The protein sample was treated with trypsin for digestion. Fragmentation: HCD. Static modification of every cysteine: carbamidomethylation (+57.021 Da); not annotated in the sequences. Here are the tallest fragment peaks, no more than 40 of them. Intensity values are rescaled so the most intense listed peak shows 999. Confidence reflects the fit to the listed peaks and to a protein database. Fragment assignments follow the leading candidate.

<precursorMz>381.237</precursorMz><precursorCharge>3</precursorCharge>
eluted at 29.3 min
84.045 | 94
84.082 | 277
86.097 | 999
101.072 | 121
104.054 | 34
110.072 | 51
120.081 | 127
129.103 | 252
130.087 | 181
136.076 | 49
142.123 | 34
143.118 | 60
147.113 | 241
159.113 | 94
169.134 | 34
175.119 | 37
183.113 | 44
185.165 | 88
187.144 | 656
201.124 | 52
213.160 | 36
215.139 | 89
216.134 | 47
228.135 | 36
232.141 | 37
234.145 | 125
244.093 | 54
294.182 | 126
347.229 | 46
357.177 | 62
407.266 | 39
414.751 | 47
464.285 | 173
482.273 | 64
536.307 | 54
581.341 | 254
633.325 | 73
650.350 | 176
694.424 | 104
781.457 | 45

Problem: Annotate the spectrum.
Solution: {"147.113": "y1 +K", "234.145": "y2 +S", "347.229": "y3 +I", "414.751": "y7²⁺", "464.285": "y8²⁺ +V", "215.139": "b2 +TL", "129.103": "y1-H2O", "130.087": "y1-NH3", "216.134": "y2-H2O", "187.144": "a2", "183.113": "IS-H2O internal", "185.165": "LV-CO internal", "201.124": "IS internal", "213.160": "LV internal", "482.273": "LRPD internal", "84.082": "immonium K-NH3", "86.097": "immonium L/I"}

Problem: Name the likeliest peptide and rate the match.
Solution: TLVLRPDISK
ID confidence: high

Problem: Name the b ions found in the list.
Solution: b2.

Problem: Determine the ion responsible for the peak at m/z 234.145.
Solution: The peak at m/z 234.145 belongs to y2, i.e. the last 2 residues (SK), charge 1+.

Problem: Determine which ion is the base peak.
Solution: The signal at m/z 86.097 is annotated immonium L/I: the immonium ion of leucine or isoleucine.